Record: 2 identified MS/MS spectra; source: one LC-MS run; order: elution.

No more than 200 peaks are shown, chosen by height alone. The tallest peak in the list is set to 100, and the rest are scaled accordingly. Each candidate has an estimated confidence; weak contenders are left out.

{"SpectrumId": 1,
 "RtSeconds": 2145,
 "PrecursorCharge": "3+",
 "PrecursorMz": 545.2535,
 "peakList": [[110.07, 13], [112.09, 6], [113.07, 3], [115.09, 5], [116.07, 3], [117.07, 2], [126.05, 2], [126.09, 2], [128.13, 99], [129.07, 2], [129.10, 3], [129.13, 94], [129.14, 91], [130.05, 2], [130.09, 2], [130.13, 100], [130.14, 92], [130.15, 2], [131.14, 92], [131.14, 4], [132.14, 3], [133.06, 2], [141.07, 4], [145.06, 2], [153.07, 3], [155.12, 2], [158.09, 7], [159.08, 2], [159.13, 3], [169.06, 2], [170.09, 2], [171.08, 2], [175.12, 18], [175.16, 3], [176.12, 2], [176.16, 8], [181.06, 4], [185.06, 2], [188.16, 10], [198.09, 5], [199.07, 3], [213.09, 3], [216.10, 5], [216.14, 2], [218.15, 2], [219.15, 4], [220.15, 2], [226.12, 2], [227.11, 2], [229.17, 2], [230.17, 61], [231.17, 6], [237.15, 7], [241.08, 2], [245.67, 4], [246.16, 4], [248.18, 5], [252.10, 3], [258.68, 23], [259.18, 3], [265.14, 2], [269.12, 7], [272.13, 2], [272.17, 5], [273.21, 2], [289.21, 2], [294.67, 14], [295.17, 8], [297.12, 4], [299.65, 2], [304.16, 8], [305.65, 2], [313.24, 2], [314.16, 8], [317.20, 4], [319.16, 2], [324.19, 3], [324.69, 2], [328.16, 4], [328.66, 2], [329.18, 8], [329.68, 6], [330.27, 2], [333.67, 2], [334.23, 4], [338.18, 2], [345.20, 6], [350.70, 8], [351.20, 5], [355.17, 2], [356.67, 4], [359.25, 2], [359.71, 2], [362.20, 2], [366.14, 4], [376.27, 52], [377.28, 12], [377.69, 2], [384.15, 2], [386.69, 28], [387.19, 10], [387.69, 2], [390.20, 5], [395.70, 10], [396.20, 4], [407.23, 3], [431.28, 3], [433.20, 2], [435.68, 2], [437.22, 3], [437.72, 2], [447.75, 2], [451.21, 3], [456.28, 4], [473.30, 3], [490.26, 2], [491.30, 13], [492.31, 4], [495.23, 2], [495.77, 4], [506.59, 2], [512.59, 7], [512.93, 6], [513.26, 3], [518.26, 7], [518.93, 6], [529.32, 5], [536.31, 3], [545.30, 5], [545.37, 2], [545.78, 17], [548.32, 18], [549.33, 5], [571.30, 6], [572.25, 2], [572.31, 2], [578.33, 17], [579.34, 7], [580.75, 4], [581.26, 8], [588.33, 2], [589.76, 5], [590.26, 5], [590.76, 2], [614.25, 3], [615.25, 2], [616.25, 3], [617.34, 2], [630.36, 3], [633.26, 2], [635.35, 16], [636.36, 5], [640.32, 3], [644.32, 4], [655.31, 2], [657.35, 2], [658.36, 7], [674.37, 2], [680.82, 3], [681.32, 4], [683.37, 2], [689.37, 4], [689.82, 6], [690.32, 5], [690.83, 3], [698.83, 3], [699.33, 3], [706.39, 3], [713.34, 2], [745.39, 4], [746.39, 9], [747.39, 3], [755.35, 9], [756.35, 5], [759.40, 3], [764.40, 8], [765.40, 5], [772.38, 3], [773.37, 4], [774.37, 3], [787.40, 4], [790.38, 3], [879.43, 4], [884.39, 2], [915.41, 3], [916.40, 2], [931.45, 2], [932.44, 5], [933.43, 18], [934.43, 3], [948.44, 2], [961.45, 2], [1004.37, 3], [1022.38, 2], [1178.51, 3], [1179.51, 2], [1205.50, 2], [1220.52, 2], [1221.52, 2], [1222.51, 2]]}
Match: (tmt)-SRDS(ph)DESGDK(tmt)
Confidence: confident, 99%
Elemental formula: C56[13C]8H107N16[15N]2O29P
Order taken from the database: none
Labelled peaks: 112.09 [R-NH3 immonium]; 128.13 [reporter ion]; 129.13 [reporter ion]; 129.14 [reporter ion]; 130.13 [reporter ion]; 130.14 [reporter ion]; 130.15 [reporter ion]; 131.14 [reporter ion]; 131.14 [reporter ion]; 132.14 [reporter ion M+1]; 230.17 [intact tag]; 231.17 [intact tag M+1]; 237.15 [b2 2+]; 289.21 [a1]; 294.67 [b3 2+]; 295.17 [b3 2+ M+1]; 317.20 [b1]; 329.18 [b4-H3PO4 2+]; 329.68 [b4-H3PO4 2+ M+1]; 359.25 [y1-NH3]; 376.27 [y1]; 377.28 [y1 M+1]; 386.69 [b5-H3PO4 2+]; 387.19 [b5-H3PO4 2+ M+1]; 387.69 [b5-H3PO4 2+ M+2]; 435.68 [b5 2+]; 451.21 [b6-H3PO4 2+]; 456.28 [b2-NH3]; 473.30 [b2]; 491.30 [y2]; 492.31 [y2 M+1]; 512.59 [prec-H3PO4 3+]; 512.93 [prec-H3PO4 3+ M+1]; 513.26 [prec-H3PO4 3+ M+2]; 548.32 [y3]; 549.33 [y3 M+1]; 571.30 [b3-NH3]; 572.31 [b3-NH3 M+1]; 580.75 [b9-H3PO4 2+]; 588.33 [b3]; 617.34 [y4-H2O]; 635.35 [y4]; 636.36 [y4 M+1]; 657.35 [b4-H3PO4]; 746.39 [y5-H2O]; 747.39 [y5-H2O M+1]; 764.40 [y5]; 765.40 [y5 M+1]; 772.38 [b5-H3PO4]; 879.43 [y6]; 948.44 [y7-H3PO4]

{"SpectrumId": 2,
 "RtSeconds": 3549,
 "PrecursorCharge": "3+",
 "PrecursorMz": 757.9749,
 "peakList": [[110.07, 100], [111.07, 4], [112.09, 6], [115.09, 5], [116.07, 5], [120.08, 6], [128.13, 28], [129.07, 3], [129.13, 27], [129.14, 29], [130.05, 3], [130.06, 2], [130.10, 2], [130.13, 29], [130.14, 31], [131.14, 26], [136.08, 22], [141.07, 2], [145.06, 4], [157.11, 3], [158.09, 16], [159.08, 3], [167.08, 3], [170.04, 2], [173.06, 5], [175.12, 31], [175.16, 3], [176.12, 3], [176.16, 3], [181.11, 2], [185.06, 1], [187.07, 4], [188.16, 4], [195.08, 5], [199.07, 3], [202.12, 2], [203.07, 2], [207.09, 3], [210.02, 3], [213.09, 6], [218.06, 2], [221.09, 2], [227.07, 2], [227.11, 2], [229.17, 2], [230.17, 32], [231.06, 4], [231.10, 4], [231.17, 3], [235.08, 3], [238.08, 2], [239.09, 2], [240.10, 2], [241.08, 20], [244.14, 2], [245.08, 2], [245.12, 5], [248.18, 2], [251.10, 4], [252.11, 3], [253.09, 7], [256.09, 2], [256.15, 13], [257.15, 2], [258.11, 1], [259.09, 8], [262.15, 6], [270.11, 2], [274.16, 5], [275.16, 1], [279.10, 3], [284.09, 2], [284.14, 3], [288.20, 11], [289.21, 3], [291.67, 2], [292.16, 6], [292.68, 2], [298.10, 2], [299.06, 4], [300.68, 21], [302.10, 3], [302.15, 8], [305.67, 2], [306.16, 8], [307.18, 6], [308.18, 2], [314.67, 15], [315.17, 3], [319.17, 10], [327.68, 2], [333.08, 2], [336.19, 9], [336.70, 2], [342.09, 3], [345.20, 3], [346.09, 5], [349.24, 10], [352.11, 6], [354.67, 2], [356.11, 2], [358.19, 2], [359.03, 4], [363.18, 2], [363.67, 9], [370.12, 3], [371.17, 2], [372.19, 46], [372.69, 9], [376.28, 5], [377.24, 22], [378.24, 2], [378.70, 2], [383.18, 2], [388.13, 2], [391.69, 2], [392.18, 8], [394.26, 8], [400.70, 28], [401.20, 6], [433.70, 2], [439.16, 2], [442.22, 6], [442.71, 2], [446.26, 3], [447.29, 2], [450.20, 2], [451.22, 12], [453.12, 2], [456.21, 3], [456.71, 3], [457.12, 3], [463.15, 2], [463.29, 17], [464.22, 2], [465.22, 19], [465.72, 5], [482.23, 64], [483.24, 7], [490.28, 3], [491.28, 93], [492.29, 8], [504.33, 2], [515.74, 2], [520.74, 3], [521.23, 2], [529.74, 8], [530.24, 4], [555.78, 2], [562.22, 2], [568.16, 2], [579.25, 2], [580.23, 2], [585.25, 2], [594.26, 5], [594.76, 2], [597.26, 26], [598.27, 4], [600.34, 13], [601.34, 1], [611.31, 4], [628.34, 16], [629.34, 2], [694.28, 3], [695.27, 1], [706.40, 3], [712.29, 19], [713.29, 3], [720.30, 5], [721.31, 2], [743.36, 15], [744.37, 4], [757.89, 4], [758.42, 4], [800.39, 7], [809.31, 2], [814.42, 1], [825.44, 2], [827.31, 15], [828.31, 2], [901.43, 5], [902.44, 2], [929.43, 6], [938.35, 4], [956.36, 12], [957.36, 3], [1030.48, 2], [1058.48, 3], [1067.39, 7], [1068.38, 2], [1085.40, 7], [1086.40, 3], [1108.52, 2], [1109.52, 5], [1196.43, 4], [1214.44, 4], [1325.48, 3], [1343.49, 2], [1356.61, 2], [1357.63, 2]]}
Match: (tmt)-FNHDGEEEEEDDDYGSR
Confidence: confident, 99%
Elemental formula: C90[13C]4H131N24[15N]O41
Order taken from the database: none
Labelled peaks: 110.07 [H immonium]; 111.07 [H immonium M+1]; 112.09 [R-NH3 immonium]; 120.08 [F immonium]; 128.13 [reporter ion]; 129.13 [reporter ion]; 129.14 [reporter ion]; 130.13 [reporter ion]; 130.14 [reporter ion]; 131.14 [reporter ion]; 136.08 [Y immonium]; 145.06 [int GS]; 157.11 [y1-H2O]; 158.09 [y1-NH3]; 159.08 [int GE-CO]; 173.06 [int DG]; 175.12 [y1]; 176.12 [y1 M+1]; 187.07 [int GE]; 203.07 [int DD-CO]; 221.09 [int YG]; 227.07 [int ED-H2O]; 230.17 [intact tag]; 231.06 [int DD]; 231.10 [int EE-CO]; 231.17 [intact tag M+1]; 241.08 [int EE-H2O]; 244.14 [y2-H2O]; 245.08 [int ED]; 245.12 [y2-NH3]; 251.10 [int DY-CO]; 252.11 [int NH]; 253.09 [int HD]; 259.09 [int EE]; 262.15 [y2]; 279.10 [int DY]; 284.09 [int DGE-H2O]; 302.10 [int DGE]; 302.15 [y3-NH3]; 305.67 [b3-H2O 2+]; 306.16 [b3-NH3 2+]; 314.67 [b3 2+]; 315.17 [b3 2+ M+1]; 319.17 [y3]; 346.09 [int DDD]; 349.24 [a1]; 363.18 [b4-H2O 2+]; 363.67 [b4-NH3 2+]; 370.12 [int EEE-H2O]; 372.19 [b4 2+]; 372.69 [b4 2+ M+1]; 377.24 [b1]; 378.24 [b1 M+1]; 388.13 [int EEE]; 391.69 [b5-H2O 2+]; 392.18 [b5-NH3 2+]; 400.70 [b5 2+]; 401.20 [b5 2+ M+1]; 439.16 [int HDGE]; 456.21 [b6-H2O 2+]; 456.71 [b6-NH3 2+]; 463.29 [a2]; 464.22 [y4-H2O]; 465.22 [b6 2+]; 465.72 [b6 2+ M+1]; 482.23 [y4]; 483.24 [y4 M+1]; 491.28 [b2]; 492.29 [b2 M+1]; 520.74 [b7-H2O 2+]; 521.23 [b7-NH3 2+]; 529.74 [b7 2+]; 530.24 [b7 2+ M+1]; 579.25 [y5-H2O]; 580.23 [y5-NH3]; 585.25 [b8-H2O 2+]; 594.26 [b8 2+]; 594.76 [b8 2+ M+1]; 597.26 [y5]; 598.27 [y5 M+1]; 600.34 [a3]; 601.34 [a3 M+1]; 611.31 [b3-NH3]; 628.34 [b3]; 629.34 [b3 M+1]; 694.28 [y6-H2O]; 695.27 [y6-NH3]; 712.29 [y6]; 713.29 [y6 M+1]; 743.36 [b4]; 744.37 [b4 M+1]; 800.39 [b5]; 809.31 [y7-H2O]; 827.31 [y7]; 828.31 [y7 M+1]; 901.43 [a6]; 902.44 [a6 M+1]; 929.43 [b6]; 938.35 [y8-H2O]; 956.36 [y8]; 957.36 [y8 M+1]; 1030.48 [a7]; 1058.48 [b7]; 1067.39 [y9-H2O]; 1068.38 [y9-H2O M+1]; 1085.40 [y9]; 1086.40 [y9 M+1]; 1196.43 [y10-H2O]; 1214.44 [y10]; 1325.48 [y11-H2O]; 1343.49 [y11]

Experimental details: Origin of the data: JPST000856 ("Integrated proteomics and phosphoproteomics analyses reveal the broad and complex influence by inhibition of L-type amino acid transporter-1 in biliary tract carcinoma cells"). Material from Homo sapiens was analysed. Sample details: strain: KKU-213; material: biliary tract cancer cells; extract: whole proteome. The protease used was trypsin. The measurements were made on Q Exactive.